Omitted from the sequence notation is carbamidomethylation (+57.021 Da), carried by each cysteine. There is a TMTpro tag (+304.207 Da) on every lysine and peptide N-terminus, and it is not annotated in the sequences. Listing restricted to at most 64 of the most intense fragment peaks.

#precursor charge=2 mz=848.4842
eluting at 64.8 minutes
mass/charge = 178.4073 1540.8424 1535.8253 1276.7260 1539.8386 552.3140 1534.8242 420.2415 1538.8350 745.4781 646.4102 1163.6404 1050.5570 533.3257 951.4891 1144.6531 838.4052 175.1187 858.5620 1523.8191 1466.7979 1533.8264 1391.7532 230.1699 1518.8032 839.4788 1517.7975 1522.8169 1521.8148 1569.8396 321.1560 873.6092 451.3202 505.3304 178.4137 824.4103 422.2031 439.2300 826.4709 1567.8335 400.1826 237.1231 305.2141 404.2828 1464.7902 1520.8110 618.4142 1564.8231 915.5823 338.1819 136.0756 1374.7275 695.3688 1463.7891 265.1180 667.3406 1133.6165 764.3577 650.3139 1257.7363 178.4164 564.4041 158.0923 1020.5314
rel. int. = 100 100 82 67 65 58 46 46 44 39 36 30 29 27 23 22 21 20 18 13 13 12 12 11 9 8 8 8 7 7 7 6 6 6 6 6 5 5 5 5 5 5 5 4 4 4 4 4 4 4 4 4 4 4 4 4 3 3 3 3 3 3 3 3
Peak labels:
175.1187  y1
338.1819  y2
439.2300  y3
552.3140  y4
667.3406  y5
838.4052  y7
951.4891  y8
1050.5570  y9
1163.6404  y10
1276.7260  y11
420.2415  b1
533.3257  b2
646.4102  b3
745.4781  b4
858.5620  b5
915.5823  b6
1144.6531  b8
1257.7363  b9
158.0923  y1-NH3
321.1560  y2-NH3
422.2031  y3-NH3
650.3139  y5-NH3
764.3577  y6-NH3
505.3304  a2
618.4142  a3
839.4788  prec-H2O 2+
237.1231  int. TY-CO
265.1180  int. TY
400.1826  int. IGND
136.0756  immonium Y
305.2141  intact tag
Top hit: DIIVIGNDITYR
Confidence in the match: very high
Chemical formula: C70[13C]7H127N17[15N]2O23 | Theoretical neutral mass: 1694.9528 Da | Error: +0.6 ppm | Source protein: Acetyl-CoA carboxylase 1 (ACACA, Q13085) | Organism: Homo sapiens | Observed mass: 1694.954 Da
Looks chimeric with: GGFEEPVLLK (2+), giving y1 451.3202, y2 564.4041, b4 695.3688, b5 824.4103, y5 873.6092, b7 1020.5314, b8 1133.6165

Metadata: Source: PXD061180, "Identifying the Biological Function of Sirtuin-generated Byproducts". Derived from Homo sapiens. Sample conditions: strain: HCT116; material: cell lysate; extract: soluble fraction after 48-58 °C heat gradient; multiplexed treatments: water control, O-acetyl-ADP-ribose, ADP-ribose, nicotinamide, NAD, AMP (1 mM each). Proteins were digested with trypsin. Instrument: Orbitrap Fusion Lumos, HCD.